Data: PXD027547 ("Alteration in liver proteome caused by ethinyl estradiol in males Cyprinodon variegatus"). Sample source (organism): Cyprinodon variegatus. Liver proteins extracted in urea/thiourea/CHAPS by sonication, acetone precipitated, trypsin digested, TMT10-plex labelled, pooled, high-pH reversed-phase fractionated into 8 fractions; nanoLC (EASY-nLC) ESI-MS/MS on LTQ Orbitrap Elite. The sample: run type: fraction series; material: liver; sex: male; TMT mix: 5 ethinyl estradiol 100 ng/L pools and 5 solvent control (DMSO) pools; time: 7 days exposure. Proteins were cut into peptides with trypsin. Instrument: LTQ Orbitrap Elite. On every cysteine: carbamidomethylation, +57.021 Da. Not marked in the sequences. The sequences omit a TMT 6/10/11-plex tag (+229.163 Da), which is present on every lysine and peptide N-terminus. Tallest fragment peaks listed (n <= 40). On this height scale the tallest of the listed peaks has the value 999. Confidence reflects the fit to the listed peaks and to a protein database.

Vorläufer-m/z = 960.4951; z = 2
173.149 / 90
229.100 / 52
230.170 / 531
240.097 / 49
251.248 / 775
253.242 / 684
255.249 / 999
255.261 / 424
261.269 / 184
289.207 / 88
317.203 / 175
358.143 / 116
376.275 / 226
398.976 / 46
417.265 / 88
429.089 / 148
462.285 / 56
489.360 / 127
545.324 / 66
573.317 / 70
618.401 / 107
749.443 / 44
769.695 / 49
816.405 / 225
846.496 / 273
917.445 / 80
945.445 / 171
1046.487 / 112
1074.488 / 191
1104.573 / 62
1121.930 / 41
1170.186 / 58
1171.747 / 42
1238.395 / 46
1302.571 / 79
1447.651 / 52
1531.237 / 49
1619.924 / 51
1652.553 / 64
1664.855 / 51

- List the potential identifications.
  - SQQQDEEPMEIK: 99%

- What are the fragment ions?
  whole tag at 230.170, y5 at 846.496, y1 at 376.275, b5 at 816.405, b7 at 1074.488, b1 at 317.203, b6 at 945.445, y2 at 489.360, internal-EPM at 358.143, a7 at 1046.487, y3 at 618.401, a1 at 289.207, a2 at 417.265, a6 at 917.445, b9 at 1302.571, b3 at 573.317, a3 at 545.324, y7 at 1104.573, y4 at 749.443

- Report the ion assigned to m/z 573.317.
  Ion b3 is the peak at m/z 573.317: the first 3 residues (SQQ), charge 1+.

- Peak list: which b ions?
  b1, b3, b5, b6, b7 and b9.

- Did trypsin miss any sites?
  None present.